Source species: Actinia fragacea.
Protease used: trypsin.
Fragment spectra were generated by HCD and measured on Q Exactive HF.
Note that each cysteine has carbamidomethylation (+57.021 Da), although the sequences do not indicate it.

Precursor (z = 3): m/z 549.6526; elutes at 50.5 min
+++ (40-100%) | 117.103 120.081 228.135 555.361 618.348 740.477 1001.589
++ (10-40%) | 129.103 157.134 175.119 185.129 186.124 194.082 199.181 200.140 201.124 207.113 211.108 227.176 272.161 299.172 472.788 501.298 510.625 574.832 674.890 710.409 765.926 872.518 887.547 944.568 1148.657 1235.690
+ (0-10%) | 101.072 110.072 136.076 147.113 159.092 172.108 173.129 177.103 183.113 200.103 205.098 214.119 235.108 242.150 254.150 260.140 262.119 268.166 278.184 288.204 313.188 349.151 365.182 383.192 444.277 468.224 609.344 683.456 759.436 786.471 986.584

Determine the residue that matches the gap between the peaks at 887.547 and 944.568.
Spacing 57.021 -> glycine (G), residue mass 57.021.

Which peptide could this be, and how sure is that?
{"VQALSFGGFGKPAVIR": "near certain"}

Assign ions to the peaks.
555.361: y5
228.135: b2
618.348: y12++
1001.589: y10
120.081: imm. F
740.477: y7
501.298: y10++
186.124: internal GK
574.832: y11++
211.108: b2-NH3
710.409: y14++
299.172: b3
157.134: internal AL-CO
175.119: y1
207.113: internal SF-CO
185.129: internal AL
674.890: y13++
944.568: y9
1235.690: y12
272.161: internal ALS
201.124: internal LS
1148.657: y11
887.547: y8
765.926: y15-NH3++
472.788: y9++
200.140: a2
254.150: internal ALS-H2O
183.113: internal LS-H2O
683.456: y6
235.108: internal SF
177.103: internal FG-CO
101.072: imm. Q
268.166: internal PAV
288.204: y2
173.129: internal LS-CO
200.103: internal QA
205.098: internal FG
172.108: internal QA-CO
278.184: y5++
313.188: internal QAL
262.119: internal FGG
444.277: y8++
609.344: y12-H2O++
349.151: internal SFGG

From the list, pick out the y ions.
y1, y2, y5, y6, y7, y8, y9, y10, y11, y12, y13 and y14.

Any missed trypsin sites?
None.

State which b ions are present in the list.
b2 and b3.